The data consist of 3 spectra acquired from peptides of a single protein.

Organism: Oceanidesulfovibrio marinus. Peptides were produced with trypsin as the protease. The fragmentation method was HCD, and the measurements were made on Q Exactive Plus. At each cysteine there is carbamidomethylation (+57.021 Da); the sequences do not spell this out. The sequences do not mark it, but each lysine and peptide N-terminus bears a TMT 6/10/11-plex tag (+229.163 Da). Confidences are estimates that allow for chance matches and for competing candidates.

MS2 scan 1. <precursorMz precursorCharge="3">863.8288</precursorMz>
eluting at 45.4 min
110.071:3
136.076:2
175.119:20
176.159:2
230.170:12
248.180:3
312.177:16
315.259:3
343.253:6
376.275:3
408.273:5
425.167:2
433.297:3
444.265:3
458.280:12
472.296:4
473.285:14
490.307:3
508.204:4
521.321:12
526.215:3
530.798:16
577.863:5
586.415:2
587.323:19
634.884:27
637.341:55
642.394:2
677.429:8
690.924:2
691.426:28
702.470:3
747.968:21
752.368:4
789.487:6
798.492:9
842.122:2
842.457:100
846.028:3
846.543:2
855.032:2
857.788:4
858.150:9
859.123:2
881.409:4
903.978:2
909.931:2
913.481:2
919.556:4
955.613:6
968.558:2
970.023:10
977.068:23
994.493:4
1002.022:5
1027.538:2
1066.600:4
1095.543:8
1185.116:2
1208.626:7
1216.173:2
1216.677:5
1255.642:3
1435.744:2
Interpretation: IDKPEINIITLEDPVEHR, 0.99
Assignments: 110.07 immonium H | 175.12 y1 | 230.17 intact tag | 312.18 y2 | 315.26 a1 | 343.25 b1 | 408.27 b3++ | 458.28 b2 | 521.32 b5++ | 577.86 b6++ | 634.88 b7++ | 637.34 y5 | 691.43 b8++ | 747.97 b9++ | 752.37 y6 | 789.49 b10-H2O++ | 798.49 b10++ | 846.03 b11-H2O++ | 855.03 b11++ | 858.15 precursor-NH3+++ | 881.41 y7 | 919.56 b12++ | 968.56 b13-NH3++ | 977.07 b13++ | 994.49 y8 | 1066.60 y16++ | 1095.54 y9 | 1208.63 y10 | 1435.74 y12

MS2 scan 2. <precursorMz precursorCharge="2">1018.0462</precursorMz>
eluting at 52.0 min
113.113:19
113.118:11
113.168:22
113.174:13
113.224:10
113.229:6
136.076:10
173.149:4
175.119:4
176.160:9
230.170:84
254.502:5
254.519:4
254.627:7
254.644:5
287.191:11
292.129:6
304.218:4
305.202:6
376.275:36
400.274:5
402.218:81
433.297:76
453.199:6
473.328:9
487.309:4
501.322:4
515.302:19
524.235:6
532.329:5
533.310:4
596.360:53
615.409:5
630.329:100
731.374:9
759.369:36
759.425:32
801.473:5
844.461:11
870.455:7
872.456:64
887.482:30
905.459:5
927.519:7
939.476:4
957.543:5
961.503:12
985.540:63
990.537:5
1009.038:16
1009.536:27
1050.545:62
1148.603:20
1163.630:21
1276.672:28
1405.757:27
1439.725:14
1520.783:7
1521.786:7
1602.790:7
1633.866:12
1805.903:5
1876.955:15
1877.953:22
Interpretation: GDLDELIYQYYGK, 0.99
Assignments: 136.08 immonium Y | 230.17 intact tag | 287.19 b1 | 292.13 int(YQ) | 376.28 y1 | 402.22 b2 | 433.30 y2 | 487.31 a3 | 515.30 b3 | 596.36 y3 | 630.33 b4 | 731.37 a5 | 759.37 b5 | 759.43 y4 | 844.46 a6 | 870.46 y5-NH3 | 872.46 b6 | 887.48 y5 | 957.54 a7 | 985.54 b7 | 1009.04 precursor-H2O++ | 1009.54 precursor-NH3++ | 1050.55 y6 | 1148.60 b8 | 1163.63 y7 | 1276.67 b9 | 1405.76 y9 | 1439.73 b10 | 1520.78 y10 | 1521.79 y10 M+1 | 1602.79 b11 | 1633.87 y11

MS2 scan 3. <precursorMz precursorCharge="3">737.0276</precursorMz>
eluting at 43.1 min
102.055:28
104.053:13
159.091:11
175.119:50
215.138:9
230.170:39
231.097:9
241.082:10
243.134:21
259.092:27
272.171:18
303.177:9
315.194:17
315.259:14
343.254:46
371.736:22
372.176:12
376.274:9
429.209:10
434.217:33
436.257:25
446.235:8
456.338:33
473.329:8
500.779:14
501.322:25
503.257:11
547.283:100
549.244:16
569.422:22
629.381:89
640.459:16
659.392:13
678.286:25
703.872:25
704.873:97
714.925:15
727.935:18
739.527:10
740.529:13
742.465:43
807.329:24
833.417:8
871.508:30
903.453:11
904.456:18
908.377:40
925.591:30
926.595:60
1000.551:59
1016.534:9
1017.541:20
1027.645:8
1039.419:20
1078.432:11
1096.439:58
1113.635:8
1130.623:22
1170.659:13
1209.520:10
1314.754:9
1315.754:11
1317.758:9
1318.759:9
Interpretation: GTLQLEELGMTEEDMQR, 0.99
Assignments: 102.06 immonium E | 104.05 immonium M | 175.12 y1 | 230.17 intact tag | 303.18 y2 | 372.18 int(LEE) | 434.22 y3 | 473.33 a3 | 501.32 b3 | 549.24 y4 | 629.38 b4 | 678.29 y5 | 742.47 b5 | 807.33 y6 | 871.51 b6 | 908.38 y7 | 1000.55 b7 | 1039.42 y8 | 1078.43 y9-H2O | 1096.44 y9 | 1113.64 b8 | 1170.66 b9 | 1209.52 y10
Likely co-fragmented peptide: LLIAVADTPSSR, charge 2, m/z 736.44; its peaks: 446.24 y4 | 456.34 b2 | 547.28 y5 | 569.42 b3 | 640.46 b4 | 739.53 b5 | 903.45 y9 | 925.59 b7 | 1016.53 y10

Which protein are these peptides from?
General secretion pathway protein GspE (DQK91_01705, A0A6P1ZLK9).

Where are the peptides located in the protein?
GDLDELIYQYYGK (127-139), GTLQLEELGMTEEDMQR (285-301), IDKPEINIITLEDPVEHR (334-351).

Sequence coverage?
48 of 555 residues covered (9%).